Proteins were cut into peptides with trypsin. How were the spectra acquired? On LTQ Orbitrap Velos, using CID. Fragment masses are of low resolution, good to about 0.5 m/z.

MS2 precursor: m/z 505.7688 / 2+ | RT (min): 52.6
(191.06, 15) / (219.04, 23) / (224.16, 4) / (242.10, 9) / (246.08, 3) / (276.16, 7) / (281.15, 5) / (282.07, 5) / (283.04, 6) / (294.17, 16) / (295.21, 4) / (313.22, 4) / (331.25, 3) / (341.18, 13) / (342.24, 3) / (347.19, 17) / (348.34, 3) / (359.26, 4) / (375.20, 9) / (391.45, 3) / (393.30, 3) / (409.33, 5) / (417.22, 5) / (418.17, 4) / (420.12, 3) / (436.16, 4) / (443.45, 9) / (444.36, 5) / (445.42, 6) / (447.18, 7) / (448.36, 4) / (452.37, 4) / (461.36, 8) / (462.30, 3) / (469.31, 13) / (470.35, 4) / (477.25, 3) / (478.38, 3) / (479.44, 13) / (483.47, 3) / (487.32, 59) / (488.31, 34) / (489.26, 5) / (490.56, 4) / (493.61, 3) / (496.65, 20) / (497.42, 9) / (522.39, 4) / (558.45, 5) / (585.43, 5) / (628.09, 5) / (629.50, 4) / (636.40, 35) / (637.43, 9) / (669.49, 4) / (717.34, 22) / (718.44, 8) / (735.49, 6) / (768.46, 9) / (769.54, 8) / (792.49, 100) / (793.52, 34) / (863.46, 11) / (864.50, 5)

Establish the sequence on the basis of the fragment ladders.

The 2+ precursor at m/z 505.7688 corresponds to a neutral mass of 1009.523 Da.

Reading from the C-terminal end, the y series starts at water plus a proton (19.018):
y2 294.17: +275.15 = a mass that would fit F + K/Q, or K/Q + M(+15.99)
y3 409.33: +115.16 = D
y5 636.40: +227.07 = a mass that would fit A + R, or K/Q + V, or L/I + N
y6 735.49: +99.09 = V
y7 792.49: +57.00 = G
y8 863.46: +70.97 = A
Last y -> MH+ (whole peptide): 147.07 = F

Beginning at a proton (1.007), read the b ions from the N-terminus:
b2 219.04: +218.03 = a mass that would fit A + F, or A + M(+15.99), or C + D, or M + S
b(n) 375.20: +156.16 = a mass that would fit R, or G + V
b(n) 489.26: +114.06 = N
b(n) 717.34: +228.08 = a mass that would fit D + L/I, or E + V, or M + P, or N + N
From the last b ion to the whole peptide (MH+ - H2O): 275.18 = a mass that would fit F + K/Q, or K/Q + M(+15.99)

Given the precursor mass, the b ion at 489.26 and the y ion at 409.33 break bonds that are 112.95 apart: L/I

So far the sequence reads FAGVNLD(275.15 Da), with masses in place of the unread parts. Leu and Ile weigh the same, so both are written L.

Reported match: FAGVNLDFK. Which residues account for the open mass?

275.15: FK, 275.163 by calculation
The peptide's calculated mass is 1009.523 Da.

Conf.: 0.99
Matched peaks: 792.49 [y7+], 636.40 [y5+], 793.52 [y7+ iso1], 219.04 [b2+], 717.34 [b7+], 496.65 [precursor-H2O++], 347.19 [a4+], 294.17 [y2+], 191.06 [a2+], 863.46 [y8+], 637.43 [y5+ iso1], 375.20 [b4+], 735.49 [y6+], 489.26 [b5+], 409.33 [y3+]